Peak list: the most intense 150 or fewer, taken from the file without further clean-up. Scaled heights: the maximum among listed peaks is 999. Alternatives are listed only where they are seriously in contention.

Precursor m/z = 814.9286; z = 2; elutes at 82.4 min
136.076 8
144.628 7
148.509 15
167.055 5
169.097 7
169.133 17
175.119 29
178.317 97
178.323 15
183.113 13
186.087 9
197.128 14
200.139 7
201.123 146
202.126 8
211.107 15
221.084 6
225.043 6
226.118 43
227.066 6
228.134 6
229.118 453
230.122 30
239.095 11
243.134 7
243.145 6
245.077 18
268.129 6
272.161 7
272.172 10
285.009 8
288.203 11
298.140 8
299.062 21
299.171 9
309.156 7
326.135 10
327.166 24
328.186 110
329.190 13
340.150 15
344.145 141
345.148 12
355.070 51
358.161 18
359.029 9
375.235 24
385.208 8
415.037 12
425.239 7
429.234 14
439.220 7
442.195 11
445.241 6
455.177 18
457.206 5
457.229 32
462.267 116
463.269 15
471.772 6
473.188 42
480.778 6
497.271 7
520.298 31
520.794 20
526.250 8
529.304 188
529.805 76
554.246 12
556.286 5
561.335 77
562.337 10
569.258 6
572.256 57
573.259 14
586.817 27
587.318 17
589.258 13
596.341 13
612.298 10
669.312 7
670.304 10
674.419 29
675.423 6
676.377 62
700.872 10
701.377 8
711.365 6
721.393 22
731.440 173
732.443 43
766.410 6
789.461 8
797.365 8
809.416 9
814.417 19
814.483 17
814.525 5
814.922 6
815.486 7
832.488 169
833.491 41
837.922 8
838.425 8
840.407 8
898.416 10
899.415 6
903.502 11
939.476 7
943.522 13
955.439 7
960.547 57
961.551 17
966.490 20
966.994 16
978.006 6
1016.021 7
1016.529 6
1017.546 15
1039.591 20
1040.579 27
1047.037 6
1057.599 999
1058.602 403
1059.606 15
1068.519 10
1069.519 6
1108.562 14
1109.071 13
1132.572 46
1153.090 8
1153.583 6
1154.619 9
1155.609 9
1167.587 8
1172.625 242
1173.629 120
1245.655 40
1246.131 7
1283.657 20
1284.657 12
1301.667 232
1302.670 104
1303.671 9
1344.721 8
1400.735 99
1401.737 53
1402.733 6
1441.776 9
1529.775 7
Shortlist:
#1 VEVEDPQTGLVSSLR	99%
Monoisotopic mass: 1627.8417 Da | Precursor error: +0.6 ppm | Order taken from the database: none
Labelled peaks:
175.12  y(1)
201.12  a(2)
202.13  a(2) isotope
211.11  b(2)-H2O
226.12  int. PQ
227.07  int. ED-H2O
229.12  b(2)
230.12  b(2) isotope
245.08  int. ED
272.16  int. TGL
288.20  y(2)
309.16  int. PQT-H2O
326.14  int. VED-H2O
327.17  int. PQT
328.19  b(3)
329.19  b(3) isotope
340.15  int. EVE-H2O
344.15  int. VED
345.15  int. VED isotope
358.16  int. EVE
375.24  y(3)
429.23  a(4)
439.22  b(4)-H2O
442.20  int. DPQT
445.24  y(4)-NH3
457.23  b(4)
462.27  y(4)
463.27  y(4) isotope
471.77  y(9)-H2O++
473.19  int. EVED
480.78  y(9)++
497.27  int. PQTGL
520.30  y(10)-H2O++
529.30  y(10)++
529.81  y(10)++ isotope
554.25  b(5)-H2O
561.34  y(5)
562.34  y(5) isotope
572.26  b(5)
573.26  b(5) isotope
586.82  y(11)++
587.32  y(11)++ isotope
596.34  int. PQTGLV
669.31  b(6)
674.42  y(6)
675.42  y(6) isotope
700.87  y(13)++
701.38  y(13)++ isotope
731.44  y(7)
732.44  y(7) isotope
797.37  b(7)
814.92  precursor++
832.49  y(8)
833.49  y(8) isotope
898.42  b(8)
899.42  b(8) isotope
943.52  y(9)-NH3
955.44  b(9)
960.55  y(9)
961.55  y(9) isotope
1039.59  y(10)-H2O
1040.58  y(10)-NH3
1057.60  y(10)
1058.60  y(10) isotope
1059.61  y(10) 2nd isotope
1068.52  b(10)
1069.52  b(10) isotope
1154.62  y(11)-H2O
1155.61  y(11)-NH3
1167.59  b(11)
1172.63  y(11)
1173.63  y(11) isotope
1283.66  y(12)-H2O
1284.66  y(12)-H2O isotope
1301.67  y(12)
1302.67  y(12) isotope
1303.67  y(12) 2nd isotope
1400.74  y(13)
1401.74  y(13) isotope
1402.73  y(13) 2nd isotope
1529.78  y(14)

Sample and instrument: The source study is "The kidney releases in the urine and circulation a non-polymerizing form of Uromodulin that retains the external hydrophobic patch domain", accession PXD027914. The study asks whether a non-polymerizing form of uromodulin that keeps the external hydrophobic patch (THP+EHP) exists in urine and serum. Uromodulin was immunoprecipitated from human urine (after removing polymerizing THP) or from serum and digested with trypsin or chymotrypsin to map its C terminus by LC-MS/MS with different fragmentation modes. Sample details: organism: Homo sapiens; method: Orbitrap Fusion Lumos, trypsin digest, EThcD. Proteins were proteolysed with trypsin. Fragmentation | HCD.